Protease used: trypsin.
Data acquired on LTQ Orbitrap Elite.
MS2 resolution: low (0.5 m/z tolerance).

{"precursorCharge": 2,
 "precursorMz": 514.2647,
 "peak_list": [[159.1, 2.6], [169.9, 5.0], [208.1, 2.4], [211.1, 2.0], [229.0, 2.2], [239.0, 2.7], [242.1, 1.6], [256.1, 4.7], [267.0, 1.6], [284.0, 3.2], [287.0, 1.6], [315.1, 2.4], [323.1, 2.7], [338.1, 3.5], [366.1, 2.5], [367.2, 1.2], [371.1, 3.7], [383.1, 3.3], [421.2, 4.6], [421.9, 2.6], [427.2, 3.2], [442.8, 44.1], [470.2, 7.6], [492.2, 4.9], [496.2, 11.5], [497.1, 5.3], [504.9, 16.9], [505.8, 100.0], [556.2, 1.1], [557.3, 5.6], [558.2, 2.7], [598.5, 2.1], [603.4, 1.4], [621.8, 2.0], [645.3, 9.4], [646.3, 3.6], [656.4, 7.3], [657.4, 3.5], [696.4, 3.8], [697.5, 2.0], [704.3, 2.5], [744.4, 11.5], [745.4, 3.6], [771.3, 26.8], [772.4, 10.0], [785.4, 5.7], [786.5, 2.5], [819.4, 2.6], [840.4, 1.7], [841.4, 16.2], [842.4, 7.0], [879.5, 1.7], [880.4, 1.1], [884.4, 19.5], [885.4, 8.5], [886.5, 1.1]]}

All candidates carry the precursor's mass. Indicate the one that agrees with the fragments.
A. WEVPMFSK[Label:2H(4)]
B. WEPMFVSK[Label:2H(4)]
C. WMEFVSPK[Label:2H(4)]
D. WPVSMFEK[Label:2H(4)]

The peptide is WPVSMFEK[Label:2H(4)] (D).

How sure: very high, 99%
Explained peaks: 841.4: y7; 744.4: y6; 645.3: y5; 470.2: b4; 842.4: y7 isotope; 256.1: a2; 745.4: y6 isotope; 646.3: y5 isotope; 383.1: b3; 284.0: b2; 427.2: y3